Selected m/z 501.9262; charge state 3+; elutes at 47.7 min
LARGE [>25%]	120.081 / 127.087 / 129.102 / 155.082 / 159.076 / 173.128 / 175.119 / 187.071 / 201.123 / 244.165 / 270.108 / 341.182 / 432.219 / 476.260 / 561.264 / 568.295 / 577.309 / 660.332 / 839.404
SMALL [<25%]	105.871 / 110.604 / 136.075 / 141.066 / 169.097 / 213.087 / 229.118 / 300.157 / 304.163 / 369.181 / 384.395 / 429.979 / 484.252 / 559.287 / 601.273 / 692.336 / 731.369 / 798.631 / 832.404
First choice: GEISIATTAVEGAER
How sure: 0.99
Modifications: none
Mass error: -0.6 ppm
Cleavages seen: 9 of 14
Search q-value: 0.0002
Organism: Aspergillus brasiliensis
Order not fixed by the main ion series: G1-E2, S4-T7, G12-A13
Marked peaks: a2 at 159.076; y1 at 175.119; b2 at 187.071; b3 at 300.157; y2 at 304.163; b4-H2O at 369.181; y4 at 432.219; y5 at 561.264; y6 at 660.332; y7 at 731.369; y8 at 832.404

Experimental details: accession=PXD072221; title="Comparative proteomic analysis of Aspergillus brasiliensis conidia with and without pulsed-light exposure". Sample: Aspergillus brasiliensis CBS 101740. Recorded for this sample: strain: CBS 101740; material: conidia; treatment: pulsed light; dose: 1.24 J/cm2. Digestion: trypsin. Measured on Q Exactive HF.